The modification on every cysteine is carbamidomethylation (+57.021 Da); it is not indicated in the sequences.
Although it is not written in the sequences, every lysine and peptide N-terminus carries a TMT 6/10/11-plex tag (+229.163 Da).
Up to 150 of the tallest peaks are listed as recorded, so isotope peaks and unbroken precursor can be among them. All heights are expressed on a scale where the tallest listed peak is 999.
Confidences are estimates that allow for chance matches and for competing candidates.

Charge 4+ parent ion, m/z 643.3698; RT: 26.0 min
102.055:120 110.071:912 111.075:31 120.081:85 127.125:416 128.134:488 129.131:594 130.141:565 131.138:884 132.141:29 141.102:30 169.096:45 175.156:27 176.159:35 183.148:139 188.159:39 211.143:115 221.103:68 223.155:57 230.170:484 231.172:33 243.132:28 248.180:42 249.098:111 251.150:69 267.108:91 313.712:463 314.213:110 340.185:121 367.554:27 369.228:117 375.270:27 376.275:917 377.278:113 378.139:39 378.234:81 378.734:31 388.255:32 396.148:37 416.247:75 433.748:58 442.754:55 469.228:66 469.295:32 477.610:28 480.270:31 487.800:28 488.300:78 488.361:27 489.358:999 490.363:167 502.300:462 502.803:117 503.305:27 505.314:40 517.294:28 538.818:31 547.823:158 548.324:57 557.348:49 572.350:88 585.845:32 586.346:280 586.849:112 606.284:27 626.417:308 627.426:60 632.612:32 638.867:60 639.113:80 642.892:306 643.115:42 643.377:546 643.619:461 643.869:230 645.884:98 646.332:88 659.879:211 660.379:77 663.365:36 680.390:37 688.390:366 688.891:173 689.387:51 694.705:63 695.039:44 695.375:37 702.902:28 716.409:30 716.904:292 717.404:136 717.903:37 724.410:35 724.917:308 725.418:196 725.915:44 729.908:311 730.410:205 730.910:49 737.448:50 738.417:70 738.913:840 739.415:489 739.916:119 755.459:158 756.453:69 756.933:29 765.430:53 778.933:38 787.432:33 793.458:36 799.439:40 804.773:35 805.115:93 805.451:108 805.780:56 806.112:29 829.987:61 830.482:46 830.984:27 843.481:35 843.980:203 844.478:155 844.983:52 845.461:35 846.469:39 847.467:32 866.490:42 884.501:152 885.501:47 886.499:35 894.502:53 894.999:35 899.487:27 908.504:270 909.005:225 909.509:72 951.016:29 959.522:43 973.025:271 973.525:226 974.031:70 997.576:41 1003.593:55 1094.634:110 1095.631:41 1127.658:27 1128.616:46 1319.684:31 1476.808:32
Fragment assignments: 376.275 = y1 +K, 489.358 = y2 +L, 626.417 = y3 +H, 313.712 = y3²⁺, 755.459 = y4 +E, 378.234 = y4²⁺, 884.501 = y5 +E, 442.754 = y5²⁺, 997.576 = y6 +L, 1094.634 = y7 +P, 547.823 = y7²⁺, 416.247 = b1 +W, 517.294 = b2 +T, 646.332 = b3 +E, 1003.593 = b4 +K, 502.300 = b4²⁺, 586.346 = b6²⁺ +PA, 659.879 = b7²⁺ +F, 688.390 = b8²⁺ +G, 1476.808 = b9 +T, 738.913 = b9²⁺, 843.980 = b11²⁺ +PL, 908.504 = b12²⁺ +E, 973.025 = b13²⁺ +E, 694.705 = b14³⁺ +H, 737.448 = y4-H2O, 369.228 = y4-H2O²⁺, 866.490 = y5-H2O, 433.748 = y5-H2O²⁺, 538.818 = y7-H2O²⁺, 729.908 = b9-H2O²⁺, 778.933 = b10-NH3²⁺, 388.255 = a1, 638.867 = parent-H2O⁴⁺, 639.113 = parent-NH3⁴⁺, 141.102 = int. PA-CO, 169.096 = int. PA, 183.148 = int. PL-CO, 211.143 = int. PL, 223.155 = int. HL-CO, 243.132 = int. LE, 249.098 = int. EH-H2O, 251.150 = int. HL, 267.108 = int. EH, 340.185 = int. PLE, 378.139 = int. EEH-H2O, 396.148 = int. EEH, 469.228 = int. PLEE, 606.284 = int. PLEEH, 102.055 = imm. E, 110.071 = imm. H, 120.081 = imm. F, 230.170 = tag ion, 127.125 = reporter ion, 128.134 = reporter ion, 129.131 = reporter ion, 130.141 = reporter ion, 131.138 = reporter ion, 111.075 = imm. H+i, 132.141 = reporter ion+i, 231.172 = tag ion+i, 314.213 = y3²⁺+i, 377.278 = y1+i, 378.734 = y4²⁺+i, 490.363 = y2+i, 502.803 = b4²⁺+i, 503.305 = b4²⁺+2i, 548.324 = y7²⁺+i, 586.849 = b6²⁺+i, 627.426 = y3+i, 660.379 = b7²⁺+i, 688.891 = b8²⁺+i, 689.387 = b8²⁺+2i, 695.039 = b14³⁺+i, 695.375 = b14³⁺+2i, 730.410 = b9-H2O²⁺+i, 730.910 = b9-H2O²⁺+2i, 739.415 = b9²⁺+i, 739.916 = b9²⁺+2i, 844.478 = b11²⁺+i, 844.983 = b11²⁺+2i, 885.501 = y5+i, 886.499 = y5+2i, 909.005 = b12²⁺+i, 909.509 = b12²⁺+2i, 973.525 = b13²⁺+i, 974.031 = b13²⁺+2i, 1095.631 = y7+i
Suggested sequence: WTEKPAFGTPLEEHLK
Confidence: 99%
Calculated monoisotopic mass: 2569.4513 Da; Precursor mass error: -0.5 ppm; Cleavages seen: 14 of 15; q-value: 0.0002; Source protein: Rho GTPase-activating protein 17 (ARHGAP17, A0A8V0Z535); Protein positions: 245-260; Protein's organism: Gallus gallus; Order not shown by the fragments: P5-A6

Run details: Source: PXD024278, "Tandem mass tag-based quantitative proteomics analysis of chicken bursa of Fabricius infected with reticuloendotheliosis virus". The analysed material came from Gallus gallus. Sample details: strain: specific-pathogen-free chicken; material: bursa of Fabricius; fraction: 5. Digestion of the proteins employed trypsin. Data were collected with HCD fragmentation on Q Exactive Plus.